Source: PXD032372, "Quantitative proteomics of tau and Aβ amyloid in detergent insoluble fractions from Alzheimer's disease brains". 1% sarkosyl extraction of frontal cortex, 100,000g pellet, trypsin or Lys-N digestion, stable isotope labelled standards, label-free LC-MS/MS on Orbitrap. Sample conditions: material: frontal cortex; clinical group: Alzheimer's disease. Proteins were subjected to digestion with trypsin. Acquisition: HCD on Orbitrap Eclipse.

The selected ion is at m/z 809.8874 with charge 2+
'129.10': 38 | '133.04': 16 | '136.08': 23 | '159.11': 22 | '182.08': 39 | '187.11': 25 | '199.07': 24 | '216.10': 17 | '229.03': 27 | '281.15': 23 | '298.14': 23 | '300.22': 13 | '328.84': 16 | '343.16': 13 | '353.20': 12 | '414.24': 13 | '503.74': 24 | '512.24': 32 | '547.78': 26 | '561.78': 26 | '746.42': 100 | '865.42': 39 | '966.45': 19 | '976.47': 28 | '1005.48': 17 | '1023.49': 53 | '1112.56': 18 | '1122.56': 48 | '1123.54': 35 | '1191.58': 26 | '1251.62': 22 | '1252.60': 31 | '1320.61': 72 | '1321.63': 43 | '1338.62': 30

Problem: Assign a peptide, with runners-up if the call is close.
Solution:
1. GGLDVTHGQTGVESVY (very strong)

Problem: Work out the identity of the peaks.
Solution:
Imm-Y	136.08
int. SV-CO	159.11
y1	182.08
int. SV	187.11
y2	281.15
b4	343.16
b11-NH3(2+)	503.74
b11(2+)	512.24
b12(2+)	561.78
b9	865.42
b10	966.45
b11-H2O	1005.48
b11	1023.49
b12	1122.56
b13	1251.62
b14-H2O	1320.61
b14-NH3	1321.63
b14	1338.62

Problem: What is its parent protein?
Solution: Rap1 GTPase-activating protein 2 (RAP1GAP2, Q684P5), residues 308 to 323.